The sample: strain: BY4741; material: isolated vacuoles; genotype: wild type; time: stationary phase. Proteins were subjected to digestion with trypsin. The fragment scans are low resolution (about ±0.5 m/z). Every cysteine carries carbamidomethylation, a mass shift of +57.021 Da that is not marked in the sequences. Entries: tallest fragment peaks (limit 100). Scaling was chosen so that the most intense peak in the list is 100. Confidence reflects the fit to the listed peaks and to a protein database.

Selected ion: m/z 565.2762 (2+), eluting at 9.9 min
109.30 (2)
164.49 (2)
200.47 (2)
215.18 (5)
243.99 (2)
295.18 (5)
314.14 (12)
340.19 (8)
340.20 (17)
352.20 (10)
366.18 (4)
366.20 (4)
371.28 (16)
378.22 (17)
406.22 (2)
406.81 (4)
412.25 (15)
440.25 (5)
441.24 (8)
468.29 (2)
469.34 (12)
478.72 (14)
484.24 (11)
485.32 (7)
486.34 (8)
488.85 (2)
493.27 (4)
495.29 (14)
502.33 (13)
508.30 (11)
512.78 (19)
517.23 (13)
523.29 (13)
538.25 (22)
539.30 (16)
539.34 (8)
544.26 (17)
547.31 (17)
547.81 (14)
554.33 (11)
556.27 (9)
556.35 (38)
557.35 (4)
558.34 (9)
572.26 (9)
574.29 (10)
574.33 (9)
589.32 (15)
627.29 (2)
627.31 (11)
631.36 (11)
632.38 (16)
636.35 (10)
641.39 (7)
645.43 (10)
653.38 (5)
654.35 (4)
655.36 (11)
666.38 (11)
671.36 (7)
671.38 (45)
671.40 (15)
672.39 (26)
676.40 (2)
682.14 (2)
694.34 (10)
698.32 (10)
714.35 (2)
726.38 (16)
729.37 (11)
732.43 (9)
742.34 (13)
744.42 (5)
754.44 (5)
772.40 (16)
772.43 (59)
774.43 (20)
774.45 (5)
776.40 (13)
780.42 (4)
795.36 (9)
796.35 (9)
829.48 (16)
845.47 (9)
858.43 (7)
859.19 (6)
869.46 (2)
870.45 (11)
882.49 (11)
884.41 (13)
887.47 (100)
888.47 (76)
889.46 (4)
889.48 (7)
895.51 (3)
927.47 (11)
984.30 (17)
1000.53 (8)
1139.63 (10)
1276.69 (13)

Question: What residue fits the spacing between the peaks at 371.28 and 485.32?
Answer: With a residue mass of 114.04, asparagine (N) matches the gap of 114.04.

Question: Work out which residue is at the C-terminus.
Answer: Residue: arginine (R).

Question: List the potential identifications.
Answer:
  EIDTDANVPR [confident, 99%]

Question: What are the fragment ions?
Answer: 371.28: y3 +VPR, 485.32: y4 +N, 671.38: y6 +DA, 772.43: y7 +T, 887.47: y8 +D, 1000.53: y9 +I, 574.29: b5, 645.43: b6 +A, 858.43: b8 +NV, 468.29: y4-NH3, 653.38: y6-H2O, 754.44: y7-H2O, 869.46: y8-H2O, 870.45: y8-NH3, 340.20: b3-H2O, 441.24: b4-H2O, 627.31: b6-H2O, 742.34: b7-NH3, 215.18: a2, 927.47: a9

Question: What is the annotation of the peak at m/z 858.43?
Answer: The peak at m/z 858.43 belongs to b8, i.e. the first 8 residues (EIDTDANV), charge 1+.

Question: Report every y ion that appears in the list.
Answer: y3, y4, y6, y7, y8 and y9.